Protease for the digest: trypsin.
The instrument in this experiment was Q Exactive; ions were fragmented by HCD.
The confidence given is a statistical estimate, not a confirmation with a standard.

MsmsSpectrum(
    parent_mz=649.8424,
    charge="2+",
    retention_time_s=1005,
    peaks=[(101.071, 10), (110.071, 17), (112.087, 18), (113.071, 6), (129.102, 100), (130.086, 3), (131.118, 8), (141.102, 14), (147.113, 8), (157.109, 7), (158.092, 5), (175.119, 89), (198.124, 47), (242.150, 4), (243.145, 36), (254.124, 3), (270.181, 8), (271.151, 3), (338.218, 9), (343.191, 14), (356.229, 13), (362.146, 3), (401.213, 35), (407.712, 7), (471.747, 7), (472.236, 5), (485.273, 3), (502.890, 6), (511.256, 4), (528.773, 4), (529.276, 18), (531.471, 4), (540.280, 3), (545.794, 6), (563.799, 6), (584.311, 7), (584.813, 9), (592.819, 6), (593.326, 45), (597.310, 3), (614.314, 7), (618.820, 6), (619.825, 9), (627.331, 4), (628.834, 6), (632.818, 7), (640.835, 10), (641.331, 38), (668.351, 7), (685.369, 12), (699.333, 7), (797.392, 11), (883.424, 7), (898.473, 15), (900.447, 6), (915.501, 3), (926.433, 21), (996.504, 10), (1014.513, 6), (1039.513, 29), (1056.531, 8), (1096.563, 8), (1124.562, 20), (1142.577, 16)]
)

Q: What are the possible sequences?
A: {"(cam)-GKLEEQRPER": 0.85, "something unlisted": 0.15}

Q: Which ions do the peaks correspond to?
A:
175.119 → y1
641.331 → prec-NH3(2+)
243.145 → b2
401.213 → y3
1039.513 → y8-NH3
926.433 → y7-NH3
1124.562 → b9
112.087 → imm. R-NH3
898.473 → b7
343.191 → y5(2+)
356.229 → b3
685.369 → y5
797.392 → y6-NH3
101.071 → imm. Q
640.835 → prec-H2O(2+)
338.218 → b3-H2O
584.813 → y9-NH3(2+) iso1
1056.531 → y8
614.314 → b5
407.712 → y6(2+)
157.109 → y1-H2O
584.311 → y9-NH3(2+)
668.351 → y5-NH3
592.819 → y9(2+)
158.092 → y1-NH3
472.236 → y7(2+)
528.773 → y8(2+)
485.273 → b4
540.280 → y4-NH3

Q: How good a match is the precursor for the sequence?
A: That is an error of -2.8 ppm, since the calculated m/z is 649.8442.

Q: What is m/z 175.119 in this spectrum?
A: You are looking at y1 at m/z 175.119, which corresponds to the last residue (R), charge 1+.